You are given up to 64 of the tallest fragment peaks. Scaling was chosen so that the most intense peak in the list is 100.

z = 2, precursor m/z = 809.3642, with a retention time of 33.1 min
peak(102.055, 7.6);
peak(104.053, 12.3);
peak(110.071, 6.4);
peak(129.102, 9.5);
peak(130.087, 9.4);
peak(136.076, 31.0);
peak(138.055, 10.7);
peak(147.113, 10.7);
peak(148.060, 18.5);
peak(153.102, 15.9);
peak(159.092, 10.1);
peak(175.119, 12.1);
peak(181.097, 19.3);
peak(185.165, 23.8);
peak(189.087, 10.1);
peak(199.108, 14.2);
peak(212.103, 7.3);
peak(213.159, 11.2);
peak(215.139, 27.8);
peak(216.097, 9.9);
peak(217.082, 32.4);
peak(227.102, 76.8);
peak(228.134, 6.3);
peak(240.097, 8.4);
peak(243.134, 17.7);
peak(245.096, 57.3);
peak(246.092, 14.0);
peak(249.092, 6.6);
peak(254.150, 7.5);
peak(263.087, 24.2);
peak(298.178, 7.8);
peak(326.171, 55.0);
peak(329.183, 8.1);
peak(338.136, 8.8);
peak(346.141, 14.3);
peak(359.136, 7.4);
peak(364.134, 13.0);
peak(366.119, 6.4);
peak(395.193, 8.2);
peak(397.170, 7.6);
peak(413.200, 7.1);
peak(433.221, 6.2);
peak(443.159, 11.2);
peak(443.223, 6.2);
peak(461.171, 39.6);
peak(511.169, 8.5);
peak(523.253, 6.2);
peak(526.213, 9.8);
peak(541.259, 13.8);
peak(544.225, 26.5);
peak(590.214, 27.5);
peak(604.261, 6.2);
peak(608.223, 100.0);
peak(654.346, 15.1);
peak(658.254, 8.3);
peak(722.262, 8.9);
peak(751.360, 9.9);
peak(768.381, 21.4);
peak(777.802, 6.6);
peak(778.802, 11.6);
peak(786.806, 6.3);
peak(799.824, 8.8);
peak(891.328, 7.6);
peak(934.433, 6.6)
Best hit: LEPEVSQLNPM[+15.9949]TDE
Confidence: 0.90
PTMs: oxidation on M11; Monoisotopic mass: 1616.7240 Da; Mass error: -6.3 ppm; Backbone bonds with an ion: 7 of 13; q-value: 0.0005; Protein: Lectin (LOC106597314, A0A1S3QVR5); Location: 188-201; Observed mass: 1616.714 Da
What each peak is:
y5 608.22
internal PEV 326.17
internal PM[+15.9949]TD 461.17
a2 215.14
y5-H2O 590.21
y5-CH4SO 544.23
y2 263.09
y1 148.06
b2 243.13
internal PEVSQL 654.35
internal PM[+15.9949]T 346.14
internal PEVSQ 541.26
y3 364.13
Imm-M 104.05
y6 722.26
y4 511.17
internal SQL 329.18
Imm-E 102.06
internal NPM[+15.9949] 359.14
internal PEVS 413.20
internal SQLN 443.22

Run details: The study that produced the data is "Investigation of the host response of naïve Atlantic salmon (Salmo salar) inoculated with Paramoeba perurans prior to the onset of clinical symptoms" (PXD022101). The biological material was derived from Salmo salar. Digested with trypsin. Instrument = Q Exactive; fragmentation = HCD.